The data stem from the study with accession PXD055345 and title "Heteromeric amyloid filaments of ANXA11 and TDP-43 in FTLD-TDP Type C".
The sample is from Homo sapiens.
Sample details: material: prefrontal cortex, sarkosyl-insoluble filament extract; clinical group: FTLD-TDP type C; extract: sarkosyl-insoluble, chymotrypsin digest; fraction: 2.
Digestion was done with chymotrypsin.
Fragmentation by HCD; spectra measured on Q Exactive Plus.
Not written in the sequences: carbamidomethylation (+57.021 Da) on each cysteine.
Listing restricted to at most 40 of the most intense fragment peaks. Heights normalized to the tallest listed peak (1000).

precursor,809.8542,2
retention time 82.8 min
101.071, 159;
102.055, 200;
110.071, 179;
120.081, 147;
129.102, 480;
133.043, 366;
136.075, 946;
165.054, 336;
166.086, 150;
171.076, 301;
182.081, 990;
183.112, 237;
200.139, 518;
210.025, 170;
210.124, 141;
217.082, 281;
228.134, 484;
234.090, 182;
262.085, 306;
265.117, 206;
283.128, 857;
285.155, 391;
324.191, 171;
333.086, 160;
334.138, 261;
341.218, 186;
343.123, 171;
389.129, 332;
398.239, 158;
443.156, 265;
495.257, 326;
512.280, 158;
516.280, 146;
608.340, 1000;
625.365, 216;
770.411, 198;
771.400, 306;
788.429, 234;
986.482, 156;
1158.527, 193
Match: QVLGNLYSEGDCTY, 99%
Molecular formula: C69H103N17O26S
Matched intensity: 77%
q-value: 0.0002
Protein match: Methylcrotonoyl-CoA carboxylase subunit alpha, mitochondrial (MCCC1, Q96RQ3)
Residues: 584-597
Protein's organism: Homo sapiens
Observed mass: 1617.694 Da
Residues the ladder does not order: Q1-V2, S8-D11
Peak labels: 182.081: y1 | 283.128: y2 | 443.156: y3 | 228.134: b2 | 341.218: b3 | 398.239: b4 | 512.280: b5 | 625.365: b6 | 788.429: b7 | 265.117: y2-H2O | 210.124: b2-H2O | 324.191: b3-NH3 | 495.257: b5-NH3 | 608.340: b6-NH3 | 770.411: b7-H2O | 771.400: b7-NH3 | 101.071: a1 | 200.139: a2 | 217.082: internal SE | 234.090: internal CT-CO | 262.085: internal CT | 285.155: internal LGN | 333.086: internal GDC | 389.129: internal SEGD | 102.055: imm(E) | 133.043: imm(C(cam)) | 136.075: imm(Y)